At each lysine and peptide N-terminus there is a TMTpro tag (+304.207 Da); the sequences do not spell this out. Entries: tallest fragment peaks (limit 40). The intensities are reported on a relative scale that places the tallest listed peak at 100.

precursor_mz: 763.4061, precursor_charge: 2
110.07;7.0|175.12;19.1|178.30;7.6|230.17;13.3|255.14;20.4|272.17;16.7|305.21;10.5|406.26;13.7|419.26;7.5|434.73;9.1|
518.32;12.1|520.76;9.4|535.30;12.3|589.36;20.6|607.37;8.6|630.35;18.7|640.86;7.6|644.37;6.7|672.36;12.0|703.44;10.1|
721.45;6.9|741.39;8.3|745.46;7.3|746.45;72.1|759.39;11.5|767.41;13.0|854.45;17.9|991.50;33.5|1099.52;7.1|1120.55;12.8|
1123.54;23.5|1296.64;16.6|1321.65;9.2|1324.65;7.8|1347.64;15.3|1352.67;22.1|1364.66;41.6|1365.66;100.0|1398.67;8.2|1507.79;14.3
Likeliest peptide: TEHSHSGTLPR - 99%
Bonds covered: 8 of 10
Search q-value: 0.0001
Source protein: Integrin beta-4 (Itgb4, A2A863)
Position in protein: 1494-1504
Observed mass: 1524.798 Da
Order not fixed by the main ion series: S6-G7, T8-L9
Peak labels:
110.07;7.0 <Imm-H>|175.12;19.1 <y1>|178.30;7.6 <?>|230.17;13.3 <?>|255.14;20.4 <y2-NH3>|272.17;16.7 <y2>|305.21;10.5 <whole tag>|406.26;13.7 <b1>|419.26;7.5 <?>|434.73;9.1 <?>|
518.32;12.1 <?>|520.76;9.4 <b7 2+>|535.30;12.3 <b2>|589.36;20.6 <?>|607.37;8.6 <?>|630.35;18.7 <y6>|640.86;7.6 <?>|644.37;6.7 <a3>|672.36;12.0 <b3>|703.44;10.1 <?>|
721.45;6.9 <?>|741.39;8.3 <?>|745.46;7.3 <?>|746.45;72.1 <?>|759.39;11.5 <b4>|767.41;13.0 <y7>|854.45;17.9 <y8>|991.50;33.5 <y9>|1099.52;7.1 <?>|1120.55;12.8 <y10>|
1123.54;23.5 <b8-H2O>|1296.64;16.6 <?>|1321.65;9.2 <?>|1324.65;7.8 <?>|1347.64;15.3 <?>|1352.67;22.1 <?>|1364.66;41.6 <?>|1365.66;100.0 <?>|1398.67;8.2 <?>|1507.79;14.3 <?>

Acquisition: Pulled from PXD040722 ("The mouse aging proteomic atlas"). The biological material was derived from Mus musculus. Sample details: strain: C57BL/6J; genotype: wild type; mixed in run: ages 6, 15, 24 and 30 months. Enzymatic digestion was performed using trypsin. Spectra were acquired on Orbitrap Fusion Lumos.